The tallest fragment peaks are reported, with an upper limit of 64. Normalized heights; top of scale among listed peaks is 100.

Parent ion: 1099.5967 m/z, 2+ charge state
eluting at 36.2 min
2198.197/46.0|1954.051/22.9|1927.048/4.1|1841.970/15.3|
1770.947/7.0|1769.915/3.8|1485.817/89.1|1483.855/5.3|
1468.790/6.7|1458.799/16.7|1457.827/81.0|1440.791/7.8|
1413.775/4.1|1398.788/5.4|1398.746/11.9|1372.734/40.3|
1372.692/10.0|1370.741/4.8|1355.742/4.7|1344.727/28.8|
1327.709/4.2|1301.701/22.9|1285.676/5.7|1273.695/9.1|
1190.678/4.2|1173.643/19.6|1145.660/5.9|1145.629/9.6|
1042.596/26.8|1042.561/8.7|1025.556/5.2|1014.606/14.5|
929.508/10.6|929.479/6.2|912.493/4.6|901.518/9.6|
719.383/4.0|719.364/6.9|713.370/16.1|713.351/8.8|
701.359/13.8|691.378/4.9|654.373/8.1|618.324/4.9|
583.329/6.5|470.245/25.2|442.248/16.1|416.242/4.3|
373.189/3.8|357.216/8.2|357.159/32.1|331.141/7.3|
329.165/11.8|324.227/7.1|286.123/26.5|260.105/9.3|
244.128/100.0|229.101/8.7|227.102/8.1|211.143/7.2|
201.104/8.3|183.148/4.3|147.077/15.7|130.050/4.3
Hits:
#1 KMRMATPLLMQALPMGALPQ (99%)
Modified residues: none | Monoisotopic mass: 2197.1608 Da | Intensity explained: 82% | Backbone bonds with an ion: 13 of 19 | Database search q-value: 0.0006 | From protein: HLA class II histocompatibility antigen gamma chain (CD74, P04233) | Residues: 106-125 | Protein's organism: Homo sapiens | Observed mass: 2197.179 Da
Annotation: y1-NH3 = 130.050, y1 = 147.077, internal PL-CO = 183.148, internal PM-CO = 201.104, internal PL = 211.143, y2-NH3 = 227.102, internal PM = 229.101, y2 = 244.128, internal MQ = 260.105, internal PMG = 286.123, internal PLL = 324.227, internal MQA = 331.141, internal PMGA = 357.159, y3 = 357.216, internal LMQ = 373.189, b3 = 416.242, internal PMGAL = 470.245, internal PLLMQ = 583.329, b5 = 618.324, internal PLLMQA = 654.373, a6 = 691.378, b6-H2O = 701.359, y7 = 713.370, b6 = 719.364, a8 = 901.518, b8-NH3 = 912.493, b8 = 929.508, a9 = 1014.606, y10 = 1025.556, b9 = 1042.596, a10 = 1145.629, b10 = 1173.643, a11 = 1273.695, b11 = 1301.701, a12 = 1344.727, b12 = 1372.734, a13 = 1457.827, b13-NH3 = 1468.790, b13 = 1485.817, b16 = 1770.947, b17 = 1841.970, parent = 2198.197

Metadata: Sample source (organism): Homo sapiens. Peptides analyzed as is, no protease digest. Instrument = TripleTOF 5600.